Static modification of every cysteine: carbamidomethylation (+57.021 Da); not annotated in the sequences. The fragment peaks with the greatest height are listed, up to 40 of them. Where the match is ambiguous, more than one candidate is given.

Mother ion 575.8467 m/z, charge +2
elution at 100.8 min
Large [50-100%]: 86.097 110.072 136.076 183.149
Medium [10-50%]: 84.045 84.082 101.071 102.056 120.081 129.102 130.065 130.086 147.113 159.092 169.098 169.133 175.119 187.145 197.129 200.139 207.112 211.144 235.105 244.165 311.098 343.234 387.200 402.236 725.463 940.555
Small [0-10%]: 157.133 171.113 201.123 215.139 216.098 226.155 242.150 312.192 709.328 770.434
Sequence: PLTNPLLSAPK
P(correct): 0.99
Modified residues: none
Calculated monoisotopic mass: 1149.6758 Da
Share of listed intensity explained: 42%
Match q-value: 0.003
Protein: DUF1525 domain-containing protein (d1054.10, Q18943)
Location: 69-79
Taxon: Caenorhabditis elegans
Observed mass: 1149.679 Da
Peptide ends: one end was not made by the enzyme
Order not fixed by the main ion series: P1-L2, P5-L7, S8-A9
Fragment matches:
L/I immonium	86.097
a2	183.149
y2	244.165
y1	147.113
b2	211.144
y1-H2O	129.102
y1-NH3	130.086
y9	940.555
y7	725.463
K-NH3 immonium	84.082
y4	402.236
y2-H2O	226.155
b3	312.192

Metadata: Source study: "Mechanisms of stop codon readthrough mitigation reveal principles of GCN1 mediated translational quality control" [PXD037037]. Species listed for the study: Caenorhabditis elegans and Homo sapiens. The digest was prepared with trypsin. Acquisition details: instrument Q Exactive HF, fragmentation HCD.